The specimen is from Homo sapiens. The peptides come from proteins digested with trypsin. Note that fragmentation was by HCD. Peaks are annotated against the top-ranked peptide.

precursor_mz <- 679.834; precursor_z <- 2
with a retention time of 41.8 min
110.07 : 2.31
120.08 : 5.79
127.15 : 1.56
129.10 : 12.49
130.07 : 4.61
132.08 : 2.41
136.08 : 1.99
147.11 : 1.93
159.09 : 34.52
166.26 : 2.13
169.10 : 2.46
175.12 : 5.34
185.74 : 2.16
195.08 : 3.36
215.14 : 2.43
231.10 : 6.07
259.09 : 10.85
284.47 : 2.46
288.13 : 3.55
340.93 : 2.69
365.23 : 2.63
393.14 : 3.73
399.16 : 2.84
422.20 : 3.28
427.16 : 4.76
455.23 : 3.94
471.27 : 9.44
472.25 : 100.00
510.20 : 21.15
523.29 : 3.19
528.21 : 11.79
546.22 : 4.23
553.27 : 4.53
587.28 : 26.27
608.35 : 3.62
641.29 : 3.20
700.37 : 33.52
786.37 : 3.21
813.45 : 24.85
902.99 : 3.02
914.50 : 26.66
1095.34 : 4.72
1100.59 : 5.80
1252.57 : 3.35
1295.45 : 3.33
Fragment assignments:
y1: 175.12
y4: 472.25
y5: 587.28
y6: 700.37
y7: 813.45
y8: 914.50
y9: 1100.59
b2: 259.09
b4: 546.22
y4-NH3: 455.23
b3-H2O: 427.16
b4-H2O: 528.21
b5-H2O: 641.29
a2: 231.10
internal-PA: 169.10
internal-TL: 215.14
internal-WT: 288.13
Imm-W: 159.09
Best candidate: EEWTLLDPAQ(deam)R, firm
Modified residues: deamidation on Q10
Bonds covered: 7 of 10
Measured neutral mass: 1357.653 Da
Residues whose order the peaks leave open: P8-Q10